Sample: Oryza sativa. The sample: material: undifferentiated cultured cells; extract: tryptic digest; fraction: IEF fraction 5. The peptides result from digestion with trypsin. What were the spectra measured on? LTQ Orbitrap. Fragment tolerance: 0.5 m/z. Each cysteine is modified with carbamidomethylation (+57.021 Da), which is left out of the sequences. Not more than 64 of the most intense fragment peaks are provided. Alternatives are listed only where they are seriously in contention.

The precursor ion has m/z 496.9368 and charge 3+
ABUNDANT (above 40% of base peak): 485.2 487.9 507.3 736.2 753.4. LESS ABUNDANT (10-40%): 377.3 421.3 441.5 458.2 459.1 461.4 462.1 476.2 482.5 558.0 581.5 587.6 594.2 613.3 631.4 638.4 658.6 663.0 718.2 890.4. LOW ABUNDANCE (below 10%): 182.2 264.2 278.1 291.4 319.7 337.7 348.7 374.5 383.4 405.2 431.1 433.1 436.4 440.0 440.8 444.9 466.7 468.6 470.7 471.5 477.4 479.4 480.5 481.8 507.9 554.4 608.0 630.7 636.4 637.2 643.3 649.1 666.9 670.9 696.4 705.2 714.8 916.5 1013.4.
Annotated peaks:
383.4 y3
482.5 y4
581.5 y5
291.4 y5^2
696.4 y6
348.7 y6^2
753.4 y7
377.3 y7^2
916.5 y8
1013.4 y9
507.3 y9^2
558.0 y10^2
631.4 y11^2
421.3 y11^3
476.2 b4
736.2 b6
458.2 b4-H2O
890.4 b8-H2O
613.3 b11-H2O^2
663.0 b12-H2O^2
Possible sequences:
#1 QVFTPYGDVVHVK (very strong)
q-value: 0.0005
Measured neutral mass: 1487.789 Da